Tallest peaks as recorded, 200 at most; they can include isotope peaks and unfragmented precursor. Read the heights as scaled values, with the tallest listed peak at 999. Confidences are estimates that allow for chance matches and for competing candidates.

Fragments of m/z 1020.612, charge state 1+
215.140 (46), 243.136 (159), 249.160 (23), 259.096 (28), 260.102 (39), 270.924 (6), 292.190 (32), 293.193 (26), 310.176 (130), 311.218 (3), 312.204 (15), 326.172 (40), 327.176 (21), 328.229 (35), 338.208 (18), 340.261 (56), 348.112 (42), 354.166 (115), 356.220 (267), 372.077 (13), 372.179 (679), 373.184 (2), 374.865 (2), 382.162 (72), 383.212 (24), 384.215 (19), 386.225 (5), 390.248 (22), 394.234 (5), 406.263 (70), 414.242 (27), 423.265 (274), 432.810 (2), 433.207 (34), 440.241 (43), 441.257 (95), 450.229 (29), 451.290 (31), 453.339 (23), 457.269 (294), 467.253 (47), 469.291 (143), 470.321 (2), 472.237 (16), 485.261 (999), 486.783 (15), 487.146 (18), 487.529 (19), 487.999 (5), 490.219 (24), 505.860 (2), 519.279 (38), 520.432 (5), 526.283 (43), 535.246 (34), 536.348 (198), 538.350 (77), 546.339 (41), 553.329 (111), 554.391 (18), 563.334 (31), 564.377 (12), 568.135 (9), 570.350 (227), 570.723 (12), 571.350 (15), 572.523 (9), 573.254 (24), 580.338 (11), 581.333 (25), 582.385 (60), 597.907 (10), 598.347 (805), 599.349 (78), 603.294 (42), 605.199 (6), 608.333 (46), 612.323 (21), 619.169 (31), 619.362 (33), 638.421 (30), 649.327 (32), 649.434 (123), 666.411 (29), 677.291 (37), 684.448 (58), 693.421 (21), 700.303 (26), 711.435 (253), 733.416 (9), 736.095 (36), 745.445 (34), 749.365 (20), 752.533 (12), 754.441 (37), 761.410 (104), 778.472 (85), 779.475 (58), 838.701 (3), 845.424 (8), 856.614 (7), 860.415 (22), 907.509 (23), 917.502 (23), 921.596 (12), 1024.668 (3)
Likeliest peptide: IEELLLYK - 99%
PTMs: none | Theoretical neutral mass: 1019.5903 Da | Matched intensity: 67% | Backbone bonds with an ion: 6 of 7 | Organism: Homo sapiens | Measured neutral mass: 1019.605 Da
Fragment matches: b4 at 485.261, b5 at 598.347, b3 at 372.179, a4 at 457.269, y3 at 423.265, int ELL at 356.220, b6 at 711.435, a5 at 570.350, y4 at 536.348, b2 at 243.136, y2 at 310.176, y5 at 649.434, y6 at 778.472, b5 13C at 599.349, y6 13C at 779.475, int LLL at 340.261, b4-H2O at 467.253, a2 at 215.140, int EE at 259.096, y7 at 907.509, int LLY at 390.248, b6-H2O at 693.421, int ELL-H2O at 338.208, a5 13C at 571.350, b5-H2O at 580.338, b3 13C at 373.184

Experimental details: Species sampled: Homo sapiens. Sample details: material: pancreatic islets; clinical group: non-diabetic donor; treatment: none (untreated); extract: HLA class I-bound peptides (W6/32 immunoprecipitation). Digestion protocol: none (no protease). Acquired on timsTOF SCP.